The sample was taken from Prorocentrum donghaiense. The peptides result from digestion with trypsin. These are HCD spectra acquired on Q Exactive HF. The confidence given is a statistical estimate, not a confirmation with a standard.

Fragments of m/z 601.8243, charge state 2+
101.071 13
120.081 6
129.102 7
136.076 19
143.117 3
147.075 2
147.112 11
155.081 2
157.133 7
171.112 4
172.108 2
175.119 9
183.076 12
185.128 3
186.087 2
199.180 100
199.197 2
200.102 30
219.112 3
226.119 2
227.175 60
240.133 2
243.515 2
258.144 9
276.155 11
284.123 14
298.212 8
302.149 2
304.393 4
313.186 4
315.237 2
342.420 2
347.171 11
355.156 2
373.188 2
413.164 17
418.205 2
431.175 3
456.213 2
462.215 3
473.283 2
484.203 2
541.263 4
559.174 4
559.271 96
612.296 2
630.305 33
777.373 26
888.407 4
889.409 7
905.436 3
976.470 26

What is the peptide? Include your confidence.
LLAQFAPGEEK
Assignment confidence: 0.99

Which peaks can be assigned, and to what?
[(101.071, "imm. Q"), (120.081, "imm. F"), (129.102, "y1-H2O+"), (147.112, "y1+"), (155.081, "int PG"), (157.133, "int LA-CO"), (172.108, "int AQ-CO"), (185.128, "int LA"), (199.180, "a2+"), (200.102, "int AQ"), (219.112, "int FA"), (226.119, "int APG"), (227.175, "b2+"), (258.144, "y2-H2O+"), (276.155, "y2+"), (284.123, "int PGE"), (298.212, "b3+"), (313.186, "int LAQ"), (347.171, "int AQF"), (373.188, "int FAPG"), (413.164, "int PGEE"), (418.205, "int AQFA"), (462.215, "y4+"), (541.263, "y5-H2O+"), (559.271, "y5+"), (612.296, "y6-H2O+"), (630.305, "y6+"), (777.373, "y7+"), (888.407, "y8-NH3+"), (905.436, "y8+"), (976.470, "y9+")]

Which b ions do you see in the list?
b2 and b3.

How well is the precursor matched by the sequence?
The expected m/z is 601.8244, making the error -0.2 ppm.